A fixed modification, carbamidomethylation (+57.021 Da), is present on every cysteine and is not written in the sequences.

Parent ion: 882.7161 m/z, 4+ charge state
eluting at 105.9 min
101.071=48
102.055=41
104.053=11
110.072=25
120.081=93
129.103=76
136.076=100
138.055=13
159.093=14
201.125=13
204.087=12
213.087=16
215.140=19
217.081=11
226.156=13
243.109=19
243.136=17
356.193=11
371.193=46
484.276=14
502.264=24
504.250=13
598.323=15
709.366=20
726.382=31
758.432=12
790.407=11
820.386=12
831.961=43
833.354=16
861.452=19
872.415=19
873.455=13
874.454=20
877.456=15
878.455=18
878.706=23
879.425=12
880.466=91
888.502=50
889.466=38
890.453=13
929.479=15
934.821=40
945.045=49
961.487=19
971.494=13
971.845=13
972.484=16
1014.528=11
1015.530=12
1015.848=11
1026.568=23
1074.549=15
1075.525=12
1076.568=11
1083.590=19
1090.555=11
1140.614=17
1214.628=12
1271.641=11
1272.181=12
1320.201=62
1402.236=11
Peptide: LEQLNQYPDFNNYLIFVLTKLKSEDEPTR 99%
PTMs: none | Elemental formula: C161H247N39O50 | Theoretical neutral mass: 3526.7984 Da | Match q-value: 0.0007 | From protein: Transportin-1 (TNPO1, Q92973) | Protein positions: 45-73 | Species: Homo sapiens | Residues the ladder does not order: L1-E2, P8-F10, V17-K20, L21-K22, S23-D25, E26-R29
Fragment annotation:
101.071=48 "Q immonium"
102.055=41 "E immonium"
104.053=11 "?"
110.072=25 "?"
120.081=93 "F immonium"
129.103=76 "?"
136.076=100 "Y immonium"
138.055=13 "?"
159.093=14 "?"
201.125=13 "?"
204.087=12 "?"
213.087=16 "internal PD"
215.140=19 "a2"
217.081=11 "internal SE"
226.156=13 "?"
243.109=19 "internal NQ"
243.136=17 "b2"
356.193=11 "y3-NH3"
371.193=46 "b3"
484.276=14 "b4"
502.264=24 "y4"
504.250=13 "?"
598.323=15 "b5"
709.366=20 "b6-NH3"
726.382=31 "b6"
758.432=12 "y13²⁺"
790.407=11 "?"
820.386=12 "?"
831.961=43 "y14²⁺"
833.354=16 "y7"
861.452=19 "?"
872.415=19 "b7-NH3"
873.455=13 "?"
874.454=20 "?"
877.456=15 "?"
878.455=18 "prec-NH3⁴⁺"
878.706=23 "prec-NH3⁴⁺ isotope"
879.425=12 "?"
880.466=91 "y22³⁺"
888.502=50 "y15²⁺"
889.466=38 "?"
890.453=13 "?"
929.479=15 "?"
934.821=40 "y23³⁺"
945.045=49 "y16²⁺"
961.487=19 "?"
971.494=13 "?"
971.845=13 "?"
972.484=16 "?"
1014.528=11 "?"
1015.530=12 "y25³⁺"
1015.848=11 "?"
1026.568=23 "y17²⁺"
1074.549=15 "y9"
1075.525=12 "?"
1076.568=11 "?"
1083.590=19 "y18²⁺"
1090.555=11 "?"
1140.614=17 "y19²⁺"
1214.628=12 "?"
1271.641=11 "?"
1272.181=12 "?"
1320.201=62 "y22²⁺"
1402.236=11 "?"

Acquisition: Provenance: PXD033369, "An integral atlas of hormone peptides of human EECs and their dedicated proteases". The specimen is from Homo sapiens. Sample conditions: genotype: PCSK1 and PCSK2 double knockout. Peptides were generated by digestion with trypsin. Spectrometer: Orbitrap Exploris 480.